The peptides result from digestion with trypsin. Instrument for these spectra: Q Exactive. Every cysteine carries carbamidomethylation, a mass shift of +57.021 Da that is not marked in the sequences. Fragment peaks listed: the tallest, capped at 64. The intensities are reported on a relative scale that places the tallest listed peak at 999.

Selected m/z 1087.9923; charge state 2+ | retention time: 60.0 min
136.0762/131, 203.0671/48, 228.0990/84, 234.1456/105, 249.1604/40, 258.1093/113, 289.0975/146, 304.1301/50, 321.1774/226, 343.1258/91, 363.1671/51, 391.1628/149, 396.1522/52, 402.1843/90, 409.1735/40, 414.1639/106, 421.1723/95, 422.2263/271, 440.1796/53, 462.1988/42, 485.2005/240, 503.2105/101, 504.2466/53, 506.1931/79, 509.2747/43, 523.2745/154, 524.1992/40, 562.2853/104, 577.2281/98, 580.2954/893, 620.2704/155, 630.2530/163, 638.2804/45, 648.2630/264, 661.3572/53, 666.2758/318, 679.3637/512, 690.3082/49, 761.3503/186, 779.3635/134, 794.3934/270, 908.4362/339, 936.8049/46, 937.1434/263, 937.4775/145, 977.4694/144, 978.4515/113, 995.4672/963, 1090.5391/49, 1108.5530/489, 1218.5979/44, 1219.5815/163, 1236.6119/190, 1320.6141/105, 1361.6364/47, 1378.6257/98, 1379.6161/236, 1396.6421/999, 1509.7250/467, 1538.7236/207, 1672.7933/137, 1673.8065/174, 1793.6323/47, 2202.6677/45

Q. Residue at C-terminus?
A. Lysine, symbol K.

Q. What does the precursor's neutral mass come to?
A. That works out to 2173.970 Da: (m/z − 1.00728) × 2.

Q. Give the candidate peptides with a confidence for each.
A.
- AADSGTYICQLSNDVGTTSSK (confident)

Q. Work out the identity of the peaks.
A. 136.0762 [imm(Y)] | 203.0671 [internal DS] | 234.1456 [y2] | 258.1093 [b3] | 289.0975 [internal CQ] | 321.1774 [y3] | 402.1843 [internal ICQ] | 409.1735 [internal SGTY] | 422.2263 [y4] | 485.2005 [b6-H2O] | 503.2105 [b6] | 523.2745 [y5] | 562.2853 [y6-H2O] | 580.2954 [y6] | 638.2804 [a7] | 648.2630 [b7-H2O] | 661.3572 [y7-H2O] | 666.2758 [b7] | 679.3637 [y7] | 690.3082 [y13-NH3++] | 761.3503 [b8-H2O] | 779.3635 [b8] | 794.3934 [y8] | 908.4362 [y9] | 995.4672 [y10] | 1090.5391 [y11-H2O] | 1108.5530 [y11] | 1218.5979 [y12-H2O] | 1219.5815 [y12-NH3] | 1236.6119 [y12] | 1378.6257 [y13-H2O] | 1379.6161 [y13-NH3] | 1396.6421 [y13] | 1509.7250 [y14] | 1672.7933 [y15] | 1673.8065 [y15 13C]

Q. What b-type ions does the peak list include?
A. b3, b6, b7 and b8.